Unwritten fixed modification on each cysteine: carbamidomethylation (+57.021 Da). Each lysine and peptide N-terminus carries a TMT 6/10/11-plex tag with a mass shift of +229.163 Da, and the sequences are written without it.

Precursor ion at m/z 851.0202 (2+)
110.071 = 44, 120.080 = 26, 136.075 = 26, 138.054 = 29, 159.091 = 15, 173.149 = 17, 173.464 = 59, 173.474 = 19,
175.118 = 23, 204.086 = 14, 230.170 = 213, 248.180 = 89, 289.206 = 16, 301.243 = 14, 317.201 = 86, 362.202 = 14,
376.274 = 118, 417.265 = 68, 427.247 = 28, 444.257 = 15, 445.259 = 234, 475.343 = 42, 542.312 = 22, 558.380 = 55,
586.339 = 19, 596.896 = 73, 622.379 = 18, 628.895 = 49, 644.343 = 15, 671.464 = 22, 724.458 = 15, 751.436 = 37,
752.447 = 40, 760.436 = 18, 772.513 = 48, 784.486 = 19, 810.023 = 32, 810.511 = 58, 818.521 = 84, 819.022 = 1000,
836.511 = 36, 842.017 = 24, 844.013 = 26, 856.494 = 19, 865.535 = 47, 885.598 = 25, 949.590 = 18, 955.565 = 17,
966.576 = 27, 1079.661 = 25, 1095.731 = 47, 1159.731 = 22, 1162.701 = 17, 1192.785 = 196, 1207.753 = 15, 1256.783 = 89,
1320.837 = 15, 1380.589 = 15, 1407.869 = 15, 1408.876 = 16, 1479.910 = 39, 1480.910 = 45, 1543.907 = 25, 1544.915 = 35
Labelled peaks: {"376.274": "y1+", "475.343": "y2+", "622.379": "y3+", "836.511": "y5+", "949.590": "y6+", "1159.731": "y8+", "1256.783": "y9+", "628.895": "y9++", "317.201": "b1+", "445.259": "b2+", "542.312": "b3+", "752.447": "b5+", "865.535": "b6+", "966.576": "b7+", "1079.661": "b8+", "558.380": "y3-CH4SO+", "671.464": "y4-CH4SO+", "772.513": "y5-CH4SO+", "885.598": "y6-CH4SO+", "1095.731": "y8-CH4SO+", "1192.785": "y9-CH4SO+", "596.896": "y9-CH4SO++", "1320.837": "y10-CH4SO+", "427.247": "b2-H2O+", "1162.701": "b9-CH4SO+", "289.206": "a1+", "417.265": "a2+", "724.458": "a5+", "819.022": "p-CH4SO++", "842.017": "p-H2O++", "230.170": "cleaved tag"}
Ranked matches:
* SQPPLLTLM(ox)VK: 99%
Mods: oxidation on M9 | Calculated mass: 1700.0312 Da | Precursor error: -3.2 ppm | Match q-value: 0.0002 | Neutral mass: 1700.026 Da

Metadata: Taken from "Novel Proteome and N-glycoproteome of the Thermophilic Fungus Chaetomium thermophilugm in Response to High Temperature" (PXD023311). Biological source: Thermochaetoides thermophila. Experimental condition: strain: CGMCC 3.17990; material: mycelium; medium: CCM medium; time: 3 days growth; temperature: 30, 50 and 55 °C mixed in one TMT set; fraction: 9. The protein sample was treated with trypsin for digestion. Note that the data were acquired on Q Exactive Plus with HCD fragmentation.